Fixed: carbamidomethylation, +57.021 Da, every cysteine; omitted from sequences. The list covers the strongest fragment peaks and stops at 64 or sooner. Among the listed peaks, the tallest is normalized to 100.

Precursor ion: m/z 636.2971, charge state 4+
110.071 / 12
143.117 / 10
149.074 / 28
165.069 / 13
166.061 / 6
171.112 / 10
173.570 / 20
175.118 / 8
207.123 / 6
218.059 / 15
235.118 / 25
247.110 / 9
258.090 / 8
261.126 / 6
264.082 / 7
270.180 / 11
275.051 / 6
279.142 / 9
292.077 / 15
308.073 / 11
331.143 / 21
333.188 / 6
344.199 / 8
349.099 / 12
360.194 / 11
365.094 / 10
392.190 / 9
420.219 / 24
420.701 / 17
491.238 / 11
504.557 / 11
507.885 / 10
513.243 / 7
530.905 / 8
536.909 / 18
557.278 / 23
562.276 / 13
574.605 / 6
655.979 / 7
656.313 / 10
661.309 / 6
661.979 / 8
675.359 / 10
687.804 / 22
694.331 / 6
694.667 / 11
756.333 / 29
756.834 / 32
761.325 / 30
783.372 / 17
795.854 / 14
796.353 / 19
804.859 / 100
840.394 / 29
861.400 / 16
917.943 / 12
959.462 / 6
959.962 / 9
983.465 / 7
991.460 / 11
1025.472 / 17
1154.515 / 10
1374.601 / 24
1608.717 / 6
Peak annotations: y1 (175.118) | y3 (333.188) | y4 (420.219) | y5 (557.278) | y5^2 (279.142) | y7 (783.372) | y7^2 (392.190) | y8 (840.394) | y8^2 (420.701) | y10 (1025.472) | y10^2 (513.243) | y11 (1154.515) | y13 (1374.601) | y13^2 (687.804) | y14^2 (756.333) | y14^3 (504.557) | y15 (1608.717) | y15^2 (804.859) | y15^3 (536.909) | y16^2 (861.400) | y16^3 (574.605) | y17^2 (917.943) | y18^2 (991.460) | y18^3 (661.309) | y19^3 (694.331) | b2 (292.077) | b3 (349.099) | y15-H2O^2 (795.854) | y15-NH3^2 (796.353) | y18-CH4SO^2 (959.462) | a2 (264.082) | internal GL-CO (143.117) | internal GL (171.112) | internal PH-CO (207.123) | internal CG (218.059) | internal PH (235.118) | internal VM[Oxidation] (247.110) | internal M[Oxidation]L (261.126) | internal GLV (270.180) | internal CGL (331.143) | internal LVM[Oxidation] (360.194) | imm(H) (110.071) | y19^3 isotope (694.667) | y14^2 isotope (756.834) | y18-CH4SO^2 isotope (959.962)
Ranking:
1. MCGLVM[Oxidation]LLPHGYEGQGPEHSSAR (confidence 0.80)
2. M[Oxidation]CGLVMLLPHGYEGQGPEHSSAR (confidence 0.15)

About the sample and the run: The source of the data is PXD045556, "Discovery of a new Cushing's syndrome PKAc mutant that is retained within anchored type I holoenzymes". The study's record names Escherichia coli and Homo sapiens.